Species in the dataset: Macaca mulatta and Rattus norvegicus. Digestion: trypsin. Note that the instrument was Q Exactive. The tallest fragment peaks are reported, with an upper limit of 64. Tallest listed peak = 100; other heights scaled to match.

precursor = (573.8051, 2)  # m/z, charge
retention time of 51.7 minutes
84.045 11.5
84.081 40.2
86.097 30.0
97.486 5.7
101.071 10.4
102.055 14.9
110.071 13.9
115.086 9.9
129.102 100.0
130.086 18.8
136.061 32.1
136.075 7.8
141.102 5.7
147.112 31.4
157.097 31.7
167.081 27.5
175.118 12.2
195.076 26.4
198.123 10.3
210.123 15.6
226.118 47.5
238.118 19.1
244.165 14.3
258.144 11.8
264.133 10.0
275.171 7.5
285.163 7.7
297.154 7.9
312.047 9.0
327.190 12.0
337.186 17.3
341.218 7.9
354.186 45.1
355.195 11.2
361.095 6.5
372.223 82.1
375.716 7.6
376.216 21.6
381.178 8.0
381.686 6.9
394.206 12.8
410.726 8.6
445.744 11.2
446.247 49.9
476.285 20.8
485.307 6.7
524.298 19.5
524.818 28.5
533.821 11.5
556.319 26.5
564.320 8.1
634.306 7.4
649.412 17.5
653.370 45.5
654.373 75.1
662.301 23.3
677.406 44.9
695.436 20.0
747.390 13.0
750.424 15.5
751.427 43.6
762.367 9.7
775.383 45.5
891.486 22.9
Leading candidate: RQS(+79.97)PLLPQK (confidence 99%)
Mods: phosphorylation on S3; Elemental formula: C47H84N15O16P; Explained intensity: 43%; Residues the ladder does not order: R1-Q2, P4-L5
Peak labels: [(147.112, "y1"), (275.171, "y2"), (372.223, "y3"), (485.307, "y4"), (695.436, "y6"), (285.163, "b2"), (662.301, "b5"), (775.383, "b6"), (129.102, "y1-H2O"), (130.086, "y1-NH3"), (258.144, "y2-NH3"), (355.195, "y3-NH3"), (354.186, "b3-H3PO4"), (564.320, "b5-H3PO4"), (677.406, "b6-H3PO4"), (634.306, "a5"), (747.390, "a6"), (524.818, "p-H3PO4 2+"), (84.045, "immonium Q-NH3"), (84.081, "immonium K-NH3"), (86.097, "immonium L/I"), (101.071, "immonium Q")]